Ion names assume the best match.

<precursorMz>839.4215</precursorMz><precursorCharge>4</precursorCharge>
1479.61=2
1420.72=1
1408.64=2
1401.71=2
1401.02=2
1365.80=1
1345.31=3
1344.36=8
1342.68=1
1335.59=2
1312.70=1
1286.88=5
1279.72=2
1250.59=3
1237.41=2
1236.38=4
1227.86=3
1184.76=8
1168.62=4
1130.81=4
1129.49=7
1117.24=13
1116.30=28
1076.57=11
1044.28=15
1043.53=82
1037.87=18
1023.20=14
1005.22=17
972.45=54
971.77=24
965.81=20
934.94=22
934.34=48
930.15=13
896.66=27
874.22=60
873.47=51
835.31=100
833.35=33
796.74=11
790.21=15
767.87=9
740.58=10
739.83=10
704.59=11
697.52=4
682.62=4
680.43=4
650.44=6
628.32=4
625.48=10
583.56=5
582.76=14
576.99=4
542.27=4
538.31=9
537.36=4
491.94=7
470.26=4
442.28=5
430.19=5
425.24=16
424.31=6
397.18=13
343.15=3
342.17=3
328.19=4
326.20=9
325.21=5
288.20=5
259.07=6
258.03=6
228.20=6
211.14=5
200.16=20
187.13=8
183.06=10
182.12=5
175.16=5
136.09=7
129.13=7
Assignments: y1 = 175.16 | y10(2+) = 625.48 | y13(2+) = 767.87 | y15(2+) = 873.47 | y16(2+) = 930.15 | y17(2+) = 965.81 | y18(2+) = 1023.20 | y20(2+) = 1116.30 | y21(2+) = 1184.76 | y21(3+) = 790.21 | y22(2+) = 1236.38 | y23(2+) = 1286.88 | y24(2+) = 1344.36 | y24(3+) = 896.66 | y25(3+) = 934.34 | y26(3+) = 971.77 | y27(3+) = 1005.22 | y28(3+) = 1043.53 | y29(3+) = 1076.57 | b2 = 228.20 | b3 = 343.15 | b4 = 442.28 | b2-NH3 = 211.14 | b3-H2O = 325.21 | b3-NH3 = 326.20 | b4-H2O = 424.31 | b4-NH3 = 425.24 | b5-H2O = 537.36 | b5-NH3 = 538.31 | b6-H2O = 650.44 | a2 = 200.16 | y12(2+) or b14-H2O(2+) = 739.83 | b15-H2O(2+) or b15-NH3(2+) = 796.74 | p-H2O(4+) = 835.31
Rank 1: QVDVLIDTCHGEDALPNGLDVTFEVTELRR
Certainty: 99%
Also possible: none close
Protein match: Sorting and assembly machinery component 50 homolog (Samm50, Q8BGH2) | Observed mass: 3353.657 Da

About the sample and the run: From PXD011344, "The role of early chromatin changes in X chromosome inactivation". The origin of the sample is Mus musculus. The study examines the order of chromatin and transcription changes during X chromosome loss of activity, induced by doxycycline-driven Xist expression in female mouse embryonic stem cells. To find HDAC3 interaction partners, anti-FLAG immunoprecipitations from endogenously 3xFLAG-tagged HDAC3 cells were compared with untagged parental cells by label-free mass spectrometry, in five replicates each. The proteins underwent trypsin digestion. Recorded with HCD fragmentation (instrument: Orbitrap Fusion). Fragments were measured at unit resolution, so match them within 0.5 m/z.